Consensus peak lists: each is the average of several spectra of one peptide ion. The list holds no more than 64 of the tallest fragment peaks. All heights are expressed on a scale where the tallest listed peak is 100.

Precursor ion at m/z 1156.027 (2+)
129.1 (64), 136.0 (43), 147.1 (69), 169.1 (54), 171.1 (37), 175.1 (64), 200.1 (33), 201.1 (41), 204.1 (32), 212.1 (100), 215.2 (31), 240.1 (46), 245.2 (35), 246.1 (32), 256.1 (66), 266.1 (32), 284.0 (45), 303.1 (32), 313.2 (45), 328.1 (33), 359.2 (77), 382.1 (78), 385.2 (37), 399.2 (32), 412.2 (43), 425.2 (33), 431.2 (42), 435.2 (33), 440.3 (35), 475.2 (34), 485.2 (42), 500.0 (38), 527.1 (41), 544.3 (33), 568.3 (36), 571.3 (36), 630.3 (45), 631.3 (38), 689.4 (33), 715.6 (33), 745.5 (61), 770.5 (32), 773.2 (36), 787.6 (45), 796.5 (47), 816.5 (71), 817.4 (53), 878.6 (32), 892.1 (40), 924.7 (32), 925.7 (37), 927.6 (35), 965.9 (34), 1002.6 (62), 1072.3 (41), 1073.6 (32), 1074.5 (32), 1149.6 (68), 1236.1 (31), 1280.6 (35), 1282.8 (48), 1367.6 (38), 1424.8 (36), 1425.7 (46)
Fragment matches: 129.1 y1-H2O, 147.1 y1, 171.1 b2-H3PO4, 382.1 b3, 431.2 b4-H3PO4, 630.3 y5, 745.5 y6, 816.5 y7, 892.1 y16(2+), 1002.6 y9, 1149.6 y10, 1280.6 y11, 1367.6 y12, 1424.8 y13
Best match: S(ph)TLFPNFGSMFSVADQQQVK [0.75]; else ST(ph)LFPNFGSMFSVADQQQVK [0.25]

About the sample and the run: The sample material stems from Zea mays. MS/MS fragmentation: HCD. Low-resolution MS/MS; allow 0.5 m/z on fragment masses.